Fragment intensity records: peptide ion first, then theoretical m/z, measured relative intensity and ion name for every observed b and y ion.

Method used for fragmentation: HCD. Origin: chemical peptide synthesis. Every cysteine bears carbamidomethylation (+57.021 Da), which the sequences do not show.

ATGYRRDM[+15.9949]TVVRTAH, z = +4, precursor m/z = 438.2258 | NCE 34
Mz = 156.077, y = 100.0, annotation = y1
Mz = 173.092, y = 14.3, annotation = b2
Mz = 227.114, y = 7.1, annotation = y2
Mz = 292.169, y = 4.3, annotation = y5++
Mz = 328.162, y = 7.1, annotation = y3
Mz = 341.703, y = 40.0, annotation = y6++
Mz = 353.193, y = 7.1, annotation = b6++
Mz = 392.227, y = 11.4, annotation = y7++
Mz = 410.707, y = 50.0, annotation = b7++
Mz = 474.914, y = 10.0, annotation = b12+++
Mz = 484.263, y = 12.9, annotation = y4
Mz = 508.596, y = 15.7, annotation = b13+++
Mz = 526.604, y = 4.3, annotation = y13+++
Mz = 532.275, y = 14.3, annotation = b14+++
Mz = 534.748, y = 8.6, annotation = b9++
Mz = 549.278, y = 4.3, annotation = b5
Mz = 560.286, y = 5.7, annotation = y14+++
Mz = 583.331, y = 24.3, annotation = y5
Mz = 633.817, y = 1.4, annotation = b11++
Mz = 682.399, y = 10.0, annotation = y6
Mz = 783.447, y = 2.9, annotation = y7

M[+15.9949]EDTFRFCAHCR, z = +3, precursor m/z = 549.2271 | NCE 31
Mz = 175.119, y = 8.0, annotation = y1
Mz = 236.608, y = 5.0, annotation = y3++
Mz = 272.126, y = 1.0, annotation = y4++
Mz = 277.085, y = 7.0, annotation = b2
Mz = 335.150, y = 6.0, annotation = y2
Mz = 352.142, y = 2.0, annotation = y5++
Mz = 392.112, y = 3.0, annotation = b3
Mz = 472.209, y = 9.0, annotation = y3
Mz = 503.727, y = 8.0, annotation = y7++
Mz = 543.246, y = 11.0, annotation = y4
Mz = 577.261, y = 24.0, annotation = y8++
Mz = 627.785, y = 53.0, annotation = y9++
Mz = 685.298, y = 100.0, annotation = y10++
Mz = 703.276, y = 4.0, annotation = y5
Mz = 749.819, y = 40.0, annotation = y11++
Mz = 850.345, y = 5.0, annotation = y6

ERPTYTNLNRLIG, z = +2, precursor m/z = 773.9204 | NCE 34
Mz = 189.123, y = 7.7, annotation = y2
Mz = 286.151, y = 84.6, annotation = b2
Mz = 431.706, y = 3.8, annotation = b7++
Mz = 458.309, y = 5.1, annotation = y4
Mz = 484.251, y = 2.6, annotation = b4
Mz = 488.248, y = 2.6, annotation = b8++
Mz = 572.352, y = 9.0, annotation = y5
Mz = 623.320, y = 42.3, annotation = b10++
Mz = 631.349, y = 9.0, annotation = y11++
Mz = 647.315, y = 6.4, annotation = b5
Mz = 679.862, y = 14.1, annotation = b11++
Mz = 685.436, y = 9.0, annotation = y6
Mz = 709.399, y = 74.4, annotation = y12++
Mz = 736.404, y = 10.3, annotation = b12++
Mz = 748.362, y = 7.7, annotation = b6
Mz = 799.478, y = 12.8, annotation = y7
Mz = 862.405, y = 16.7, annotation = b7
Mz = 900.526, y = 21.8, annotation = y8
Mz = 975.489, y = 11.5, annotation = b8
Mz = 1063.589, y = 19.2, annotation = y9
Mz = 1089.532, y = 7.7, annotation = b9
Mz = 1164.637, y = 14.1, annotation = y10
Mz = 1261.690, y = 100.0, annotation = y11

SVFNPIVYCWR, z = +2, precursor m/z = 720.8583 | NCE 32
Mz = 175.119, y = 8.0, annotation = y1
Mz = 187.108, y = 19.0, annotation = b2
Mz = 334.176, y = 8.0, annotation = b3
Mz = 361.198, y = 5.0, annotation = y2
Mz = 448.219, y = 3.0, annotation = b4
Mz = 497.252, y = 28.0, annotation = y7++
Mz = 521.229, y = 9.0, annotation = y3
Mz = 545.272, y = 1.0, annotation = b5
Mz = 554.274, y = 3.0, annotation = y8++
Mz = 684.292, y = 28.0, annotation = y4
Mz = 783.361, y = 33.0, annotation = y5
Mz = 896.445, y = 13.0, annotation = y6
Mz = 993.497, y = 100.0, annotation = y7
Mz = 1107.540, y = 18.0, annotation = y8
Mz = 1254.609, y = 16.0, annotation = y9
Mz = 1266.598, y = 1.0, annotation = b10

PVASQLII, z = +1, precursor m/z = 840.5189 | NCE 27
Mz = 132.102, y = 2.0, annotation = y1
Mz = 197.128, y = 7.0, annotation = b2
Mz = 245.186, y = 3.0, annotation = y2
Mz = 268.166, y = 23.0, annotation = b3
Mz = 355.198, y = 11.0, annotation = b4
Mz = 483.256, y = 36.0, annotation = b5
Mz = 596.340, y = 100.0, annotation = b6
Mz = 709.424, y = 58.0, annotation = b7

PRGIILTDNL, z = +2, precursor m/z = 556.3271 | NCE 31
Mz = 132.102, y = 17.0, annotation = y1
Mz = 246.145, y = 28.0, annotation = y2
Mz = 254.161, y = 8.0, annotation = b2
Mz = 325.721, y = 11.0, annotation = b6++
Mz = 376.245, y = 7.0, annotation = b7++
Mz = 424.267, y = 22.0, annotation = b4
Mz = 433.758, y = 14.0, annotation = b8++
Mz = 462.219, y = 5.0, annotation = y4
Mz = 490.780, y = 7.0, annotation = b9++
Mz = 537.351, y = 86.0, annotation = b5
Mz = 650.435, y = 100.0, annotation = b6
Mz = 751.482, y = 23.0, annotation = b7
Mz = 866.509, y = 83.0, annotation = b8
Mz = 980.552, y = 34.0, annotation = b9

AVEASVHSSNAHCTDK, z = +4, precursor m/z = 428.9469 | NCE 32
Mz = 147.113, y = 31.0, annotation = y1
Mz = 171.113, y = 50.0, annotation = b2
Mz = 262.140, y = 19.0, annotation = y2
Mz = 300.155, y = 3.0, annotation = b3
Mz = 330.642, y = 20.0, annotation = y5++
Mz = 363.187, y = 17.0, annotation = y3
Mz = 366.161, y = 9.0, annotation = y6++
Mz = 386.165, y = 29.0, annotation = y10+++
Mz = 419.188, y = 8.0, annotation = y11+++
Mz = 423.182, y = 8.0, annotation = y7++
Mz = 448.198, y = 13.0, annotation = y12+++
Mz = 466.698, y = 10.0, annotation = y8++
Mz = 471.877, y = 13.0, annotation = y13+++
Mz = 510.214, y = 42.0, annotation = y9++
Mz = 514.892, y = 4.0, annotation = y14+++
Mz = 523.218, y = 59.0, annotation = y4
Mz = 578.744, y = 100.0, annotation = y10++
Mz = 628.278, y = 7.0, annotation = y11++
Mz = 660.277, y = 35.0, annotation = y5
Mz = 671.794, y = 19.0, annotation = y12++
Mz = 707.312, y = 19.0, annotation = y13++
Mz = 731.314, y = 14.0, annotation = y6
Mz = 771.834, y = 10.0, annotation = y14++
Mz = 845.357, y = 7.0, annotation = y7
Mz = 932.389, y = 22.0, annotation = y8
Mz = 1019.421, y = 47.0, annotation = y9

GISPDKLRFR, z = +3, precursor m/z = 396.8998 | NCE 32
Mz = 171.113, y = 10.0, annotation = b2
Mz = 175.119, y = 18.0, annotation = y1
Mz = 258.145, y = 2.0, annotation = b3
Mz = 322.187, y = 5.0, annotation = y2
Mz = 360.237, y = 50.0, annotation = y5++
Mz = 417.751, y = 15.0, annotation = y6++
Mz = 466.277, y = 46.0, annotation = y7++
Mz = 509.793, y = 100.0, annotation = y8++
Mz = 566.335, y = 1.0, annotation = y9++
Mz = 591.373, y = 3.0, annotation = y4
Mz = 719.468, y = 1.0, annotation = y5
Mz = 834.494, y = 2.0, annotation = y6

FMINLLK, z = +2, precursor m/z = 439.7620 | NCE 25
Mz = 147.113, y = 6.0, annotation = y1
Mz = 260.197, y = 6.0, annotation = y2
Mz = 279.116, y = 18.0, annotation = b2
Mz = 366.228, y = 2.0, annotation = y6++
Mz = 373.281, y = 4.0, annotation = y3
Mz = 487.324, y = 14.0, annotation = y4
Mz = 506.243, y = 2.0, annotation = b4
Mz = 600.408, y = 100.0, annotation = y5
Mz = 619.327, y = 2.0, annotation = b5
Mz = 731.448, y = 40.0, annotation = y6

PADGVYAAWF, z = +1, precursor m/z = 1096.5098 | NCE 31
Mz = 169.097, y = 17.0, annotation = b2
Mz = 284.124, y = 76.0, annotation = b3
Mz = 341.146, y = 87.0, annotation = b4
Mz = 352.166, y = 13.0, annotation = y2
Mz = 440.214, y = 100.0, annotation = b5
Mz = 603.277, y = 42.0, annotation = b6
Mz = 674.314, y = 48.0, annotation = b7
Mz = 745.352, y = 45.0, annotation = b8
Mz = 931.431, y = 8.0, annotation = b9

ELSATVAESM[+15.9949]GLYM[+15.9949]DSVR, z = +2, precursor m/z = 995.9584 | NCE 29
Mz = 175.119, y = 17.0, annotation = y1
Mz = 243.134, y = 18.0, annotation = b2
Mz = 274.187, y = 7.0, annotation = y2
Mz = 330.166, y = 11.0, annotation = b3
Mz = 361.219, y = 24.0, annotation = y3
Mz = 401.203, y = 12.0, annotation = b4
Mz = 476.246, y = 17.0, annotation = y4
Mz = 502.251, y = 13.0, annotation = b5
Mz = 601.319, y = 7.0, annotation = b6
Mz = 623.282, y = 24.0, annotation = y5
Mz = 672.356, y = 8.0, annotation = b7
Mz = 695.802, y = 4.0, annotation = y12++
Mz = 745.337, y = 4.0, annotation = y13++
Mz = 786.345, y = 39.0, annotation = y6
Mz = 899.429, y = 8.0, annotation = y7
Mz = 956.451, y = 55.0, annotation = y8
Mz = 1103.486, y = 19.0, annotation = y9
Mz = 1190.518, y = 58.0, annotation = y10
Mz = 1319.561, y = 52.0, annotation = y11
Mz = 1390.598, y = 100.0, annotation = y12
Mz = 1489.666, y = 22.0, annotation = y13
Mz = 1590.714, y = 15.0, annotation = y14

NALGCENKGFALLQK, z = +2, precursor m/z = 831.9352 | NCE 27
Mz = 147.113, y = 17.0, annotation = y1
Mz = 186.087, y = 35.0, annotation = b2
Mz = 275.171, y = 48.0, annotation = y2
Mz = 299.171, y = 39.0, annotation = b3
Mz = 356.193, y = 9.0, annotation = b4
Mz = 388.255, y = 41.0, annotation = y3
Mz = 501.340, y = 22.0, annotation = y4
Mz = 516.224, y = 6.0, annotation = b5
Mz = 546.251, y = 5.0, annotation = b10++
Mz = 572.377, y = 19.0, annotation = y5
Mz = 581.769, y = 22.0, annotation = b11++
Mz = 638.311, y = 22.0, annotation = b12++
Mz = 645.266, y = 7.0, annotation = b6
Mz = 654.342, y = 13.0, annotation = y11++
Mz = 682.853, y = 52.0, annotation = y12++
Mz = 694.853, y = 9.0, annotation = b13++
Mz = 719.445, y = 7.0, annotation = y6
Mz = 739.395, y = 100.0, annotation = y13++
Mz = 758.882, y = 10.0, annotation = b14++
Mz = 759.309, y = 5.0, annotation = b7
Mz = 774.914, y = 32.0, annotation = y14++
Mz = 776.466, y = 35.0, annotation = y7
Mz = 887.404, y = 10.0, annotation = b8
Mz = 904.561, y = 10.0, annotation = y8
Mz = 944.425, y = 5.0, annotation = b9
Mz = 1018.604, y = 17.0, annotation = y9
Mz = 1091.494, y = 14.0, annotation = b10
Mz = 1147.647, y = 13.0, annotation = y10
Mz = 1162.531, y = 19.0, annotation = b11
Mz = 1275.615, y = 24.0, annotation = b12
Mz = 1307.678, y = 10.0, annotation = y11
Mz = 1364.699, y = 47.0, annotation = y12
Mz = 1388.699, y = 24.0, annotation = b13
Mz = 1477.783, y = 6.0, annotation = y13

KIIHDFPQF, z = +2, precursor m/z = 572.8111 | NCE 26
Mz = 166.086, y = 16.0, annotation = y1
Mz = 242.186, y = 3.0, annotation = b2
Mz = 294.145, y = 8.0, annotation = y2
Mz = 355.270, y = 13.0, annotation = b3
Mz = 377.716, y = 5.0, annotation = b6++
Mz = 391.198, y = 53.0, annotation = y3
Mz = 426.242, y = 17.0, annotation = b7++
Mz = 490.272, y = 100.0, annotation = b8++
Mz = 492.329, y = 13.0, annotation = b4
Mz = 538.266, y = 12.0, annotation = y4
Mz = 607.356, y = 16.0, annotation = b5
Mz = 653.293, y = 1.0, annotation = y5
Mz = 754.425, y = 64.0, annotation = b6
Mz = 790.352, y = 16.0, annotation = y6
Mz = 851.477, y = 10.0, annotation = b7
Mz = 903.436, y = 8.0, annotation = y7
Mz = 979.536, y = 20.0, annotation = b8
Mz = 1016.520, y = 5.0, annotation = y8